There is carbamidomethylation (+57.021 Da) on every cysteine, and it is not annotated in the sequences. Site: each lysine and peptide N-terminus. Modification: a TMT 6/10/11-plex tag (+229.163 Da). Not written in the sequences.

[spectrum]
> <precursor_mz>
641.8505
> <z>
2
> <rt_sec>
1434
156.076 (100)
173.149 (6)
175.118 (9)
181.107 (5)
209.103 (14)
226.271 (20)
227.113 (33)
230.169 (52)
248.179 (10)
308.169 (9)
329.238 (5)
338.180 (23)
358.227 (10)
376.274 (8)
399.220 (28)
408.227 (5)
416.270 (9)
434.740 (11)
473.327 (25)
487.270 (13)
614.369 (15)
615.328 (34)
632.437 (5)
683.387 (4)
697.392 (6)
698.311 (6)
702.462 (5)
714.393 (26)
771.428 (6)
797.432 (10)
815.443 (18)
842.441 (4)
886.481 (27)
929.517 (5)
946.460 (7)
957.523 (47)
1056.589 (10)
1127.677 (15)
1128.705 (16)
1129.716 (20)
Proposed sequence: QEQVTAAVAH (prob. 0.99)
Mods: only the fixed ones
Precursor mass error: -1.2 ppm
Intensity explained: 60%
Backbone bonds with an ion: 9 of 9
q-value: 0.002
Organism: Homo sapiens
Observed mass: 1281.686 Da
Specificity: one end was not made by the enzyme
What each peak is: 156.076: y1, 227.113: y2, 358.227: b1, 487.270: b2, 615.328: b3, 714.393: b4, 815.443: b5, 886.481: b6, 957.523: b7, 1056.589: b8, 209.103: y2-H2O, 308.169: y3-H2O, 797.432: b5-H2O, 929.517: a7, 230.169: whole tag

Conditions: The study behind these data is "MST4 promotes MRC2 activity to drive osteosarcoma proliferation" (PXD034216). Sample species: Homo sapiens. Conditions of this sample: strain: SaOS-2; material: osteosarcoma cells; tmt mix: MST4 overexpression and empty vector control, three replicates each. Proteins were subjected to digestion with trypsin. MS2 spectra: HCD, acquired on Orbitrap Fusion.